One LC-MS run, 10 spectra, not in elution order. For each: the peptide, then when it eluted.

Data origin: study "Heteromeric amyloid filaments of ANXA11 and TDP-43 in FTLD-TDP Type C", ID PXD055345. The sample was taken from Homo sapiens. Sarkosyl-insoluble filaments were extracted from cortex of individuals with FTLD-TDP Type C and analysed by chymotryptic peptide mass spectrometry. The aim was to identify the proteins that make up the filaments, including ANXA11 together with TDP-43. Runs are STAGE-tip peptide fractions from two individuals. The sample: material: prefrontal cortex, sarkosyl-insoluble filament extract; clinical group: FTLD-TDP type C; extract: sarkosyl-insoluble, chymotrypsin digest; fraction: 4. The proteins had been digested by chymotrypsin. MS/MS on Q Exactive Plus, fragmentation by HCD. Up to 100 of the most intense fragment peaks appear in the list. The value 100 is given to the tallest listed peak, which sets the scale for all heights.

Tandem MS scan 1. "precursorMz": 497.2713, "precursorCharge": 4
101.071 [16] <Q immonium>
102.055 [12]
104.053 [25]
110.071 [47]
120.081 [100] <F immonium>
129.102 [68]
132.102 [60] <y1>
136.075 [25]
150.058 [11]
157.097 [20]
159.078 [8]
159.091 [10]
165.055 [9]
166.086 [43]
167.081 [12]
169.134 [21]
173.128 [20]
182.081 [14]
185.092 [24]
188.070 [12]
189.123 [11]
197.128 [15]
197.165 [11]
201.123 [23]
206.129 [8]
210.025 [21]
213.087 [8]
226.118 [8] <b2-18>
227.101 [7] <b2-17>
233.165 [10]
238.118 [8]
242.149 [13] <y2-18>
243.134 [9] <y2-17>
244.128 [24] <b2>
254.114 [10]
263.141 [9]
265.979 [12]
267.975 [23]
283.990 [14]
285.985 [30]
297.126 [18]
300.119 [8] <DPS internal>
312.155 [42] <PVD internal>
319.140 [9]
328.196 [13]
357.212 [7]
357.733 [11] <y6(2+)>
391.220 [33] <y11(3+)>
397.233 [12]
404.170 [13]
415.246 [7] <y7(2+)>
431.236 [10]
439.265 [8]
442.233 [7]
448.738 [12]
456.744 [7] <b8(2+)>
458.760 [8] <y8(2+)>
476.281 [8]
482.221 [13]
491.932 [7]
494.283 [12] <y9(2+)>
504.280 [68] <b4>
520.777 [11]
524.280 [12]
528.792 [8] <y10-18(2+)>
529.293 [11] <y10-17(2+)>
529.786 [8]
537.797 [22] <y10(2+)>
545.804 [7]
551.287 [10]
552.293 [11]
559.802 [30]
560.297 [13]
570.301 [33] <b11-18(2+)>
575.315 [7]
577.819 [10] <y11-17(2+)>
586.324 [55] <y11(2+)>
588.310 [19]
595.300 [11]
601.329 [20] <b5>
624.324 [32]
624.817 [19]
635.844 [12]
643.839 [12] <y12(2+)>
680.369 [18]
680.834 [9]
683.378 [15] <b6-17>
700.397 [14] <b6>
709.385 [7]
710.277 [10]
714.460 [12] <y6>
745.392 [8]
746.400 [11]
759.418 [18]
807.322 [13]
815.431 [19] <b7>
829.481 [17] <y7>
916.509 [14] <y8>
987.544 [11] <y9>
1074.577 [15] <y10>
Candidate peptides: {"KDFLPVDPSASN(+0.98)GRIKQL": "confident"}
tR = 80.2 min

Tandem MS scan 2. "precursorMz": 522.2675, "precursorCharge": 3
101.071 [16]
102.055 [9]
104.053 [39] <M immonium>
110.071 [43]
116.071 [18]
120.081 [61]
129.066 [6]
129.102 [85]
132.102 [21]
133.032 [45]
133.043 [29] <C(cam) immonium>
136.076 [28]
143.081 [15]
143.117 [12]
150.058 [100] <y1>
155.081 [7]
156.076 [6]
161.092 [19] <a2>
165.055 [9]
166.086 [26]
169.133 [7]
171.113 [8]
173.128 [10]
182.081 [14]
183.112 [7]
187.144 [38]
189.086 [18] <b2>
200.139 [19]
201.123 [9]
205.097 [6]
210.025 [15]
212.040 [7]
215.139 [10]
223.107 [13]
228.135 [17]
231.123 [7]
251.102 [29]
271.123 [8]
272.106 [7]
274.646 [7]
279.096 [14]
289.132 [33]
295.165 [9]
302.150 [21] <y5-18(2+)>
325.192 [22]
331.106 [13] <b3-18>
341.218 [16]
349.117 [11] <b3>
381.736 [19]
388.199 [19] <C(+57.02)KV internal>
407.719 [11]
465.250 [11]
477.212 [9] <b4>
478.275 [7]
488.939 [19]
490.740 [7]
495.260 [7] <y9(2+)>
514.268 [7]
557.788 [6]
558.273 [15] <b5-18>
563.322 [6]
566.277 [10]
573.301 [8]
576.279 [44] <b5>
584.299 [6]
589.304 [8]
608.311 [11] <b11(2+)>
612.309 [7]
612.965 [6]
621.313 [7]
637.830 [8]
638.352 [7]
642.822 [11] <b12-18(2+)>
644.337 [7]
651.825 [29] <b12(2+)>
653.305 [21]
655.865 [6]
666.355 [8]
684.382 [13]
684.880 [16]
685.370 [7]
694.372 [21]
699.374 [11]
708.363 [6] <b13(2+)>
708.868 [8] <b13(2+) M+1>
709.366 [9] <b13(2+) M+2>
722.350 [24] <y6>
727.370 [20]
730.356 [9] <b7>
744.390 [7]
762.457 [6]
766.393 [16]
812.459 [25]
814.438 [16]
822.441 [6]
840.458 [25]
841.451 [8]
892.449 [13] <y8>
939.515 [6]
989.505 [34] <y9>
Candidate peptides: {"STC(+57.02)KVPGITRDSIM": "confident"}
tR = 59.9 min

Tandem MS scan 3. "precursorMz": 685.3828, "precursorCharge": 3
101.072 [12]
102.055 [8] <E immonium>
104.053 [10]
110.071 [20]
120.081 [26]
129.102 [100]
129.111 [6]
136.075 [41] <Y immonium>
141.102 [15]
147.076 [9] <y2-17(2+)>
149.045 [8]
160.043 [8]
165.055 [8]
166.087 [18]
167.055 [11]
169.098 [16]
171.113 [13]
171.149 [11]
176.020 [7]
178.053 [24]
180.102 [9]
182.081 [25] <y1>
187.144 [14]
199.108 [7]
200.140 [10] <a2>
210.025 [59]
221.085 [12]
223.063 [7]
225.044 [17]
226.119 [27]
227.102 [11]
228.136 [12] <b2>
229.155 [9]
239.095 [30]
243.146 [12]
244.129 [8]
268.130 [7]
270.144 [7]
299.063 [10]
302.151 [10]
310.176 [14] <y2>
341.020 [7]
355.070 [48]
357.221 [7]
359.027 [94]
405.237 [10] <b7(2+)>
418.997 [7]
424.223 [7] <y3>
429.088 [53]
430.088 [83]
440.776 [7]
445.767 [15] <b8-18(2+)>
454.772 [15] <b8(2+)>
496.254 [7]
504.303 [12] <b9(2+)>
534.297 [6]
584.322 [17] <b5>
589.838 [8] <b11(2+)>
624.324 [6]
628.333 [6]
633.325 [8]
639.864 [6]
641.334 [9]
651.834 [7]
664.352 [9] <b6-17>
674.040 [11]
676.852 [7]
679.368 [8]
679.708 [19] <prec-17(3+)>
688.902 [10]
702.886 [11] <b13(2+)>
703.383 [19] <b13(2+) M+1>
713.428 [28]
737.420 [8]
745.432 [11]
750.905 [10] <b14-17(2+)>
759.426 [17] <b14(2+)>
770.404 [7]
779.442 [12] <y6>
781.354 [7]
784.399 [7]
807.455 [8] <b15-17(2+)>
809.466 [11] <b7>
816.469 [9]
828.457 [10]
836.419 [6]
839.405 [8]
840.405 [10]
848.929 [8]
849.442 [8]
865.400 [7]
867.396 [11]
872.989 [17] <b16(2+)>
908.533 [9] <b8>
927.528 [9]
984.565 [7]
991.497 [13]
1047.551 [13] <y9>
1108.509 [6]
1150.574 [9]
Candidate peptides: {"LNAREPKVVNGPEILNKY": "confident"}
tR = 65.3 min

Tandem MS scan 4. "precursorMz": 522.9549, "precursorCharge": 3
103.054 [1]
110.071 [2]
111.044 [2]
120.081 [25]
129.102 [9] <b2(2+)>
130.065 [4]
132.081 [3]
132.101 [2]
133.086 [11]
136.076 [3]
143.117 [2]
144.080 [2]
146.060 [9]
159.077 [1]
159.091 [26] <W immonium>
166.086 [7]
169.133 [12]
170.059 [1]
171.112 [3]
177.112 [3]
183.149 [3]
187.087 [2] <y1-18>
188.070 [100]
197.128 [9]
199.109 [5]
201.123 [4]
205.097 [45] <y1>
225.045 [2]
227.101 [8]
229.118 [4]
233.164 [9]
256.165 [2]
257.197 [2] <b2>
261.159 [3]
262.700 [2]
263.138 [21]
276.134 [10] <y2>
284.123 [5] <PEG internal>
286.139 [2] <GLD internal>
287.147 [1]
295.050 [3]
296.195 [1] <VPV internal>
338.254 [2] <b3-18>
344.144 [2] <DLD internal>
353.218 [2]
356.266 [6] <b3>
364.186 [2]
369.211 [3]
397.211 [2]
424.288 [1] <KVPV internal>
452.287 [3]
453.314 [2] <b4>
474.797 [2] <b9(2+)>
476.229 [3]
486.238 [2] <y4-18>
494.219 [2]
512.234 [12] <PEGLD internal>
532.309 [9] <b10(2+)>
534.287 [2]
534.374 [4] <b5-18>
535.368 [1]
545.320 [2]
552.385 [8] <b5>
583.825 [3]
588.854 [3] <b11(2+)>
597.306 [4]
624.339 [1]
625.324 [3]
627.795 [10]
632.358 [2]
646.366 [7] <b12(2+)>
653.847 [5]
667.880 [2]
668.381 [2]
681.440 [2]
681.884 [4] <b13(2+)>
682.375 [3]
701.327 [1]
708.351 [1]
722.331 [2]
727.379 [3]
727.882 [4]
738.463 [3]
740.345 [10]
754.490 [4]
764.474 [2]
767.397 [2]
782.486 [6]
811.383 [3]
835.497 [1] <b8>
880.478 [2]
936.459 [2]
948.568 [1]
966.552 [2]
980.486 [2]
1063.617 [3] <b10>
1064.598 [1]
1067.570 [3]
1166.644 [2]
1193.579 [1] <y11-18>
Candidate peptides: {"KKVPVPEGLDLDAW": "confident"}
tR = 91.8 min

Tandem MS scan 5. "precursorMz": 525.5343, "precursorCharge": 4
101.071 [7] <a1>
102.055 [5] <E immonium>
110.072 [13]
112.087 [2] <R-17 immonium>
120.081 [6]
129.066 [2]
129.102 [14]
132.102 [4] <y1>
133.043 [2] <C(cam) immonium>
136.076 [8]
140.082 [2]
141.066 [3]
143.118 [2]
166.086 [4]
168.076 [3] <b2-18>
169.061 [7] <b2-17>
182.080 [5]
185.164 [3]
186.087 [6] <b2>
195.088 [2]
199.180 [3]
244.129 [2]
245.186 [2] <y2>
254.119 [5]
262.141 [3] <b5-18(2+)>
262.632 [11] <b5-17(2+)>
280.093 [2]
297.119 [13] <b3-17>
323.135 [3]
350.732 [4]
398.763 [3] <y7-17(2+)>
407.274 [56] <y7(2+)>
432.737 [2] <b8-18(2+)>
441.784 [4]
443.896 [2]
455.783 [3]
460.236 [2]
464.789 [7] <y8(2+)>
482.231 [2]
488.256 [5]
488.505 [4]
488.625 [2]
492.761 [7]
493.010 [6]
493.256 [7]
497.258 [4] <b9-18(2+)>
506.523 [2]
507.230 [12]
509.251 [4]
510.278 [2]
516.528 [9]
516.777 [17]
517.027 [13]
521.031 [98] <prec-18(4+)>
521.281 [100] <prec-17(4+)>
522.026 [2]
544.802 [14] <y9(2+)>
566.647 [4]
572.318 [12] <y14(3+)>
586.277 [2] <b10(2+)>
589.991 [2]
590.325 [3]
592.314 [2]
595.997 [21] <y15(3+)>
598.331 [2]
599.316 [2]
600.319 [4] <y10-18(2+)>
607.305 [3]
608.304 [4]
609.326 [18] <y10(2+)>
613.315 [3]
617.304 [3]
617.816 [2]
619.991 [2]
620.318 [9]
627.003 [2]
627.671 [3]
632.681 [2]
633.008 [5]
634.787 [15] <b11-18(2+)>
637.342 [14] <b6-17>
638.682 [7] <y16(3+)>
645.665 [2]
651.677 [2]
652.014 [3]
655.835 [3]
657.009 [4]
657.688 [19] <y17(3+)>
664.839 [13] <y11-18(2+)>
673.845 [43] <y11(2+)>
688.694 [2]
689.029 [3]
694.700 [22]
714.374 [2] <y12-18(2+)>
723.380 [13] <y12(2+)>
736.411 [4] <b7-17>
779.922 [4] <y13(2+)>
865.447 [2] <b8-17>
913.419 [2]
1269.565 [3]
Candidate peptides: {"QGQARLVEEC(+57.02)N(+0.98)GRRAKLL": "confident"}
tR = 49.8 min

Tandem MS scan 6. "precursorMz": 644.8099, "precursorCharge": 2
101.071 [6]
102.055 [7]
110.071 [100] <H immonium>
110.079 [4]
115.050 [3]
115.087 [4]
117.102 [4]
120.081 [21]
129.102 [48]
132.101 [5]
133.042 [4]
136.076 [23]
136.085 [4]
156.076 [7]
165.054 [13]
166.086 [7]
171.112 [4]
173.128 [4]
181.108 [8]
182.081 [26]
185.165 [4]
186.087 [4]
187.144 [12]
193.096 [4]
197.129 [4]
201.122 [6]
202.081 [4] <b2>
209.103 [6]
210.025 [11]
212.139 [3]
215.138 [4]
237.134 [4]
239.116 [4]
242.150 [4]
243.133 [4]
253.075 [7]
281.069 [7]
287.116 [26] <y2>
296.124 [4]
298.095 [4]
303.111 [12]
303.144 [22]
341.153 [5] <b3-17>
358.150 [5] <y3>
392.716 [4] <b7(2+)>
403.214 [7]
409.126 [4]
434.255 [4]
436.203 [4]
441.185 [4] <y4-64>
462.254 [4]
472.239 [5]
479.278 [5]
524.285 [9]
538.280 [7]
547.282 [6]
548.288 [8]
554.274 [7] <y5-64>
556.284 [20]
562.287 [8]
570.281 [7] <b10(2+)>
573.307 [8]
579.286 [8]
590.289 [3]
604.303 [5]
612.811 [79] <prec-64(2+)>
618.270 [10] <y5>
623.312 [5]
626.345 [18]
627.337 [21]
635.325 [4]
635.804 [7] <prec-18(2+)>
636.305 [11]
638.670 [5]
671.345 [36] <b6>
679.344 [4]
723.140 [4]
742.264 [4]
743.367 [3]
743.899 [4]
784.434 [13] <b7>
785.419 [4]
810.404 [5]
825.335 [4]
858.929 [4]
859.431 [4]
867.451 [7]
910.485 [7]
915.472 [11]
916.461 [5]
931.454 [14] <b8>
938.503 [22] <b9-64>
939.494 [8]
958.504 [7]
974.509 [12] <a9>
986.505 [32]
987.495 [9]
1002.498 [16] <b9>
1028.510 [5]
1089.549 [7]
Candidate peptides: {"SNRVVDLM(+15.99)AHM": "confident"}
tR = 50.6 min

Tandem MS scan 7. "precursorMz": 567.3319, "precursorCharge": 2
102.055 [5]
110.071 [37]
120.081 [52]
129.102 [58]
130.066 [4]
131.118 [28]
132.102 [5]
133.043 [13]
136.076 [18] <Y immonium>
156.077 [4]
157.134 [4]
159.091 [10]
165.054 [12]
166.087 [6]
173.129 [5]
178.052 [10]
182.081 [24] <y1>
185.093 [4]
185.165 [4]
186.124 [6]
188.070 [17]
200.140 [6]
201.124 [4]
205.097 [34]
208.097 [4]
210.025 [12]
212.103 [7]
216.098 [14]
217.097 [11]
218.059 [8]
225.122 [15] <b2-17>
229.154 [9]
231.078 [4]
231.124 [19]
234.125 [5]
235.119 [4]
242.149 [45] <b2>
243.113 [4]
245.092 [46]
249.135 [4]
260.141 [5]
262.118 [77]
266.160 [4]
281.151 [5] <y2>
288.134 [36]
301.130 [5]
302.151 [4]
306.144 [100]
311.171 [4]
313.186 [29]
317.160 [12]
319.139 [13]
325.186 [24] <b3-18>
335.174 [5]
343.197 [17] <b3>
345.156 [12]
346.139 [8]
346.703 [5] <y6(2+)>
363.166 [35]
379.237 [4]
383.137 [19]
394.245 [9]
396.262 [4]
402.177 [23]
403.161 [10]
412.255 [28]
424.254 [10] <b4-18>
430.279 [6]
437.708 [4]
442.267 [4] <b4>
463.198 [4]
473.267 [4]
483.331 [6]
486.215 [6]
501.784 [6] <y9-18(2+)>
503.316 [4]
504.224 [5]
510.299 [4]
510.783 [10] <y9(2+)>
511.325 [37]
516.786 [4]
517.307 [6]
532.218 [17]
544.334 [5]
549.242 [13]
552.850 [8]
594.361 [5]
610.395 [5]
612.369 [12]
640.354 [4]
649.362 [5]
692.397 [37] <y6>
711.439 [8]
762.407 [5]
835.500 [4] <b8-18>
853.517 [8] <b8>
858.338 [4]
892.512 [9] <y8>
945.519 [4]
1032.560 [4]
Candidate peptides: {"LQTVPSKVVY": "confident"}
tR = 56.7 min

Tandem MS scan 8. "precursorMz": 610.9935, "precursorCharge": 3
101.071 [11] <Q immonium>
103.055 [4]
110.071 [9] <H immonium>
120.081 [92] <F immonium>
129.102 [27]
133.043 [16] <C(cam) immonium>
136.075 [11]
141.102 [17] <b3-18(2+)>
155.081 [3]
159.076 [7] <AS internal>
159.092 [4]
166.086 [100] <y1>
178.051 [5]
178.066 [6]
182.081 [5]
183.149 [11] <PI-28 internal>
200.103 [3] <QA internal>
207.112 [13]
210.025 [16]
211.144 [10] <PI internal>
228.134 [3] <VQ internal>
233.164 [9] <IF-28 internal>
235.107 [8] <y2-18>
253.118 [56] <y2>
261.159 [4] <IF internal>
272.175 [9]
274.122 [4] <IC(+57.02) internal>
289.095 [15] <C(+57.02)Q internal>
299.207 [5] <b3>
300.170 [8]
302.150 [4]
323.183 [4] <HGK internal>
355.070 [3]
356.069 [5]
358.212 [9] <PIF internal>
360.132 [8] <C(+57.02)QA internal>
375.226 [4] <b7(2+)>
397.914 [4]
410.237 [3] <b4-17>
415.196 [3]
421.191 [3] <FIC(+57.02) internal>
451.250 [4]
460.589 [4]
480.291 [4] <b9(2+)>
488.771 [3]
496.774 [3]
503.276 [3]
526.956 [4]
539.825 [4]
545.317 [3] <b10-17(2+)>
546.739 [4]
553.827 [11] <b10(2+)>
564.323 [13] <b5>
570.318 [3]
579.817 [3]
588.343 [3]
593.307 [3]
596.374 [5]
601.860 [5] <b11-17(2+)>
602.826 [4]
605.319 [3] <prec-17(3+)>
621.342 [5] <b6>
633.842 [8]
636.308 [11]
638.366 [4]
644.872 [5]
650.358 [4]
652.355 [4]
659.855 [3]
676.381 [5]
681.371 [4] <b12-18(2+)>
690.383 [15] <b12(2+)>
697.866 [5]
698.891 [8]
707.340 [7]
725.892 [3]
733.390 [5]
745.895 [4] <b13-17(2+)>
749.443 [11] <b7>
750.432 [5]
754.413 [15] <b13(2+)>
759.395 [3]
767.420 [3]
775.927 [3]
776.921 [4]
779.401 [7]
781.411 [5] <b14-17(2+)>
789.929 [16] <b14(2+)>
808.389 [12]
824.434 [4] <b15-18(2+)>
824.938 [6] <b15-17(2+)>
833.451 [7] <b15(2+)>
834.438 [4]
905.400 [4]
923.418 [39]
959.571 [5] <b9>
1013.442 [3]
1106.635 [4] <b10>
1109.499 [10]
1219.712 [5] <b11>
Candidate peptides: {"KAVQHGKPIFIC(+57.02)QASF": "confident"}
tR = 65.2 min

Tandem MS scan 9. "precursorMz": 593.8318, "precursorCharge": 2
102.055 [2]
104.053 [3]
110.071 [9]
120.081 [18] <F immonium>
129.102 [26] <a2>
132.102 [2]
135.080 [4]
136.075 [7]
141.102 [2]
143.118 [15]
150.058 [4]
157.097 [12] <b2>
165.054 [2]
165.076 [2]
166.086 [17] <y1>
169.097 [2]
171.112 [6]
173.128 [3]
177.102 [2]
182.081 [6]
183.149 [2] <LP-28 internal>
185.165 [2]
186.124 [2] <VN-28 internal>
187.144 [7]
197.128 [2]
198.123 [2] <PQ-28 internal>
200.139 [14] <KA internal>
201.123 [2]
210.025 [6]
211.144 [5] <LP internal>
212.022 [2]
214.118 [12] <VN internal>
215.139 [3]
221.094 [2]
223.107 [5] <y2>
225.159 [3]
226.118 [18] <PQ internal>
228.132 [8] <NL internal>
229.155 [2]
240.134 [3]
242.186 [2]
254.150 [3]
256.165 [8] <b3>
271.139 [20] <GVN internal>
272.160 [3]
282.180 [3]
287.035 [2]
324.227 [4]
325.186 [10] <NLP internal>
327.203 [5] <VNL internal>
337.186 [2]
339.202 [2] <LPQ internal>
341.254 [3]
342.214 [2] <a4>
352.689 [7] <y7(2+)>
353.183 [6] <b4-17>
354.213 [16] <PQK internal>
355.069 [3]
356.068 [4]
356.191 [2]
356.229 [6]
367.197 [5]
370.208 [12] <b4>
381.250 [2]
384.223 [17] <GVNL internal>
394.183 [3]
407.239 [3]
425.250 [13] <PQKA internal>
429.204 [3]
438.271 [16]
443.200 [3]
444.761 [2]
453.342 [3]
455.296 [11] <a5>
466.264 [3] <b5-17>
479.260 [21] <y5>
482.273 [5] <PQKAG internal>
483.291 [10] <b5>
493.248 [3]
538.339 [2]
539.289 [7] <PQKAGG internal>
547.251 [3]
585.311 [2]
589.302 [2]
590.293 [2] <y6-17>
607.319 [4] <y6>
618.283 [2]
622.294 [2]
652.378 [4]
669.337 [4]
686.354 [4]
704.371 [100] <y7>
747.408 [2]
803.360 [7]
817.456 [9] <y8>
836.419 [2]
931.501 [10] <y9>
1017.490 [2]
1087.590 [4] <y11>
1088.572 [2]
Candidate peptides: {"VGVNLPQKAGGF": "confident"}
tR = 68.5 min

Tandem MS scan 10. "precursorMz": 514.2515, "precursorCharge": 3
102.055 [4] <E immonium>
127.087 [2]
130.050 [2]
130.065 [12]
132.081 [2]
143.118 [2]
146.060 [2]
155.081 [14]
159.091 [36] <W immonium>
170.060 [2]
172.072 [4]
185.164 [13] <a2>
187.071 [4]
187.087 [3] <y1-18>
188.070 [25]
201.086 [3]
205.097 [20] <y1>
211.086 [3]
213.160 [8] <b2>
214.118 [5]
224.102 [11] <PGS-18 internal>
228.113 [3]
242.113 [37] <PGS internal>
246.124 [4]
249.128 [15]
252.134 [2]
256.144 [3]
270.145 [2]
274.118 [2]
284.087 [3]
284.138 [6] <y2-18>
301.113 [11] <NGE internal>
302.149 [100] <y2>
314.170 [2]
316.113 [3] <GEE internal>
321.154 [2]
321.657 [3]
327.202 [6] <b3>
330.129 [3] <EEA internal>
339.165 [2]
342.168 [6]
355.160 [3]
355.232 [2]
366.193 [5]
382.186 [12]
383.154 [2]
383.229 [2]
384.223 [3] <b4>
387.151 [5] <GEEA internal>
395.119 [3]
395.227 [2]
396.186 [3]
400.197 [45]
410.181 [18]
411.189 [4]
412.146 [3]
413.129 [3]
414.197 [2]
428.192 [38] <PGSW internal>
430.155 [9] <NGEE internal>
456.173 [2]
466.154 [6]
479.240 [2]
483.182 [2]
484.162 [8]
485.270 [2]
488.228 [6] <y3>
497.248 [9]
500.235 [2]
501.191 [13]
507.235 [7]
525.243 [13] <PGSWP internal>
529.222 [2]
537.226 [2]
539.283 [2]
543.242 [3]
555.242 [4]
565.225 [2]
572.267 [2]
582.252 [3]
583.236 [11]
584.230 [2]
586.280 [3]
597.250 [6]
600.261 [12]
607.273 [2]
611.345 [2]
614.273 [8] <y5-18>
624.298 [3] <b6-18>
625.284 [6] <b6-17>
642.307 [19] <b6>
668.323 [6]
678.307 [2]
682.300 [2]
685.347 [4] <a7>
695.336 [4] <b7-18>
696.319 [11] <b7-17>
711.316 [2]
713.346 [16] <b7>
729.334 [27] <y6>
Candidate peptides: {"IVNGEEAVPGSWPW": "confident"}
tR = 97.5 min